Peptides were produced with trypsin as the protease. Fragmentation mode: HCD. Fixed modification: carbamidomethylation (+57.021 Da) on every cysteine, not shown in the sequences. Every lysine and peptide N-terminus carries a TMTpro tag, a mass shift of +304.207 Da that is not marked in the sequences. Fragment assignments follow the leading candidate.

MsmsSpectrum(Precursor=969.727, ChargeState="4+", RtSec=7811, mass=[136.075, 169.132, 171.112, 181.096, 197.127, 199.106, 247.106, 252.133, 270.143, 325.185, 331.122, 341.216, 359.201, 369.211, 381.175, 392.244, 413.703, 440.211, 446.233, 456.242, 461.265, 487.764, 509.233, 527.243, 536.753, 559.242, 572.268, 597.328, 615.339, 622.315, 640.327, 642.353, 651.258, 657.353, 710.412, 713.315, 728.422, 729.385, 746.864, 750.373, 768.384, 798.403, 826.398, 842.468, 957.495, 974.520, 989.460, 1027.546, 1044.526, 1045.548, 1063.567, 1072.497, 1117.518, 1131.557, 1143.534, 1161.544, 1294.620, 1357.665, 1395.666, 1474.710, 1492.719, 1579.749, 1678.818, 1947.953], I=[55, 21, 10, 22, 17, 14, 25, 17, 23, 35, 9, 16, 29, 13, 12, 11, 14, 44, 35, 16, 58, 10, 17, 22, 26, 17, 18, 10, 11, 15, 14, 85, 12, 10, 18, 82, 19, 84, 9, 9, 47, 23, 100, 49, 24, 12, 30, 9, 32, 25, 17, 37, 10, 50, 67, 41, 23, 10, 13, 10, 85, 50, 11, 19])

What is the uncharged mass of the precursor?
A neutral mass of 3874.879 Da follows from (m/z − 1.00728) × 4.

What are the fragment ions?
immonium Y 136.075 | int PV-28 169.132 | int GL 171.112 | int PT-18 181.096 | int PV 197.127 | int PT 199.106 | int TAP-18 252.133 | int TAP 270.143 | int PVQ 325.185 | int QDS 331.122 | y3 359.201 | int TAPV 369.211 | b1 392.244 | int PVQD 440.211 | y4 446.233 | int PTAVS 456.242 | b2-98 461.265 | int PVQDS 527.243 | b2 559.242 | b4-98 615.339 | int PVQDSL 640.327 | y6 642.353 | int PTYSSD 651.258 | b4 713.315 | b5-98 728.422 | y7 729.385 | y14^2 746.864 | a5 798.403 | b5 826.398 | y8 842.468 | y9 957.495 | b6 989.460 | y10 1044.526 | b8-98 1063.567 | b7-18 1072.497 | y11 1131.557 | b8-18 1143.534 | b8 1161.544 | y12 1294.620 | b10 1357.665 | y13 1395.666 | y14-18 1474.710 | y14 1492.719 | y15 1579.749 | y16 1678.818 | y19 1947.953

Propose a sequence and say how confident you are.
1. SS(+79.97)PGLYTAPVQDSLQPTAVSPTYSSDISPVSPSR (confidence 0.98)

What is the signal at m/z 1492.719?
It is y14 at m/z 1492.719: the last 14 residues (PTYSSDISPVSPSR), charge 1+.

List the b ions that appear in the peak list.
b1, b2, b4, b5, b6, b8 and b10.

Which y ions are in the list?
y3, y4, y6, y7, y8, y9, y10, y11, y12, y13, y14, y15, y16 and y19.